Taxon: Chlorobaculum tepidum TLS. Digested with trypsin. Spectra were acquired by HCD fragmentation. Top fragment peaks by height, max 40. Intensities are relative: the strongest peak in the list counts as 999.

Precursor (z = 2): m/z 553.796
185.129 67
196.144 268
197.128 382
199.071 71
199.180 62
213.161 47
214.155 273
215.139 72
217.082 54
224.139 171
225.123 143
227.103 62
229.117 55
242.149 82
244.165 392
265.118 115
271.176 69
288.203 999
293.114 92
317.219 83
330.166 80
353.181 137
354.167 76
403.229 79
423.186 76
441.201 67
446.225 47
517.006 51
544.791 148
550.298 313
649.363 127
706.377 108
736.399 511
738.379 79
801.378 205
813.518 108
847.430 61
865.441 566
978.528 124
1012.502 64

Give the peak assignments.
288.203 -> y(2) +IR | 403.229 -> y(3) +D | 550.298 -> y(4) +F | 649.363 -> y(5) +V | 736.399 -> y(6) +S | 865.441 -> y(7) +E | 978.528 -> y(8) +L | 242.149 -> b(2) +QL | 271.176 -> y(2)-NH3 | 847.430 -> y(7)-H2O | 224.139 -> b(2)-H2O | 225.123 -> b(2)-NH3 | 353.181 -> b(3)-H2O | 354.167 -> b(3)-NH3 | 441.201 -> b(4)-NH3 | 801.378 -> b(7)-H2O | 214.155 -> a(2) | 544.791 -> parent-H2O 2+ | 199.071 -> ES-H2O internal | 217.082 -> ES internal | 229.117 -> DI internal | 330.166 -> LES internal

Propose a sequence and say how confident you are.
1) QLESVFDIR | confident, 99%

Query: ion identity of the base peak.
Identity of m/z 288.203: y(2) - the last 2 residues (IR), charge 1+.

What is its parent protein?
Vitamin B12-dependent ribonucleotide reductase (CT0578, Q8KEV4), residues 722 to 730.

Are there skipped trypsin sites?
The peptide contains none.